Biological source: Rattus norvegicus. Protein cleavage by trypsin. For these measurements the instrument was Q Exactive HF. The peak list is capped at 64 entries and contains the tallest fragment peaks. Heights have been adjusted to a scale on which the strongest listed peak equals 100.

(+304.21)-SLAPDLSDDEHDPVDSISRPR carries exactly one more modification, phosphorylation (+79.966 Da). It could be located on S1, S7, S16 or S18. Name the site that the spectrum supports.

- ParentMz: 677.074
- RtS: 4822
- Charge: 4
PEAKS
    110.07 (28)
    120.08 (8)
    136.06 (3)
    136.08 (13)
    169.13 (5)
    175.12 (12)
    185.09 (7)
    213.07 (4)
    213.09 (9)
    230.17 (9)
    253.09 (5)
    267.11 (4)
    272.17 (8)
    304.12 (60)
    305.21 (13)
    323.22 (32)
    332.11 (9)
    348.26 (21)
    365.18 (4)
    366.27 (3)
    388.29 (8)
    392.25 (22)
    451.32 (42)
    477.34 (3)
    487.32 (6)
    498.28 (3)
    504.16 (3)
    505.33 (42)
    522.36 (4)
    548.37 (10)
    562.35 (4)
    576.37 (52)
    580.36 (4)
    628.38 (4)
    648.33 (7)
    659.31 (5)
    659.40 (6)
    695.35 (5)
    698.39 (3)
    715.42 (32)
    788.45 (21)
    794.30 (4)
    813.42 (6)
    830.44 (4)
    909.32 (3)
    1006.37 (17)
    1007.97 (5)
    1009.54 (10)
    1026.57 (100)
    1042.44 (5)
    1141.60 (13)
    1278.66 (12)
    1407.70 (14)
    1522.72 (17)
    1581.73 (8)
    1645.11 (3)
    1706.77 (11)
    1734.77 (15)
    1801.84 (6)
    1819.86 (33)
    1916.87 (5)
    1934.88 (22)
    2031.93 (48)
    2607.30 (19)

A modification at S7 accounts for b1 at 392.25, b2 at 505.33 and b3 at 576.37, whereas one at S1 does not. y6 at 715.42, y9 at 1026.57 and y13 at 1522.72 can be explained by S7 but not by S16. Compatible with y6 at 715.42, y9 at 1026.57 and y13 at 1522.72: S7. Not compatible: S18. S7 is the site: (+304.21)-SLAPDLS(+79.97)DDEHDPVDSISRPR.

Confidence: 0.99
Fragment ions: 175.12 = y1 | 272.17 = y2 | 715.42 = y6 | 830.44 = y7 | 1026.57 = y9 | 1141.60 = y10 | 1278.66 = y11 | 1407.70 = y12 | 1522.72 = y13 | 392.25 = b1 | 505.33 = b2 | 576.37 = b3 | 788.45 = b5 | 498.28 = y4-17 | 698.39 = y6-17 | 813.42 = y7-17 | 1009.54 = y9-17 | 695.35 = y12-18(2+) | 1706.77 = y15-98 | 1819.86 = y16-98 | 1934.88 = y17-98 | 2031.93 = y18-98 | 487.32 = b2-18 | 1581.73 = b12-98 | 477.34 = a2 | 548.37 = a3 | 185.09 = internal PD-28 | 213.09 = internal PD | 253.09 = internal HD | 267.11 = internal EH | 110.07 = imm(H) | 305.21 = intact tag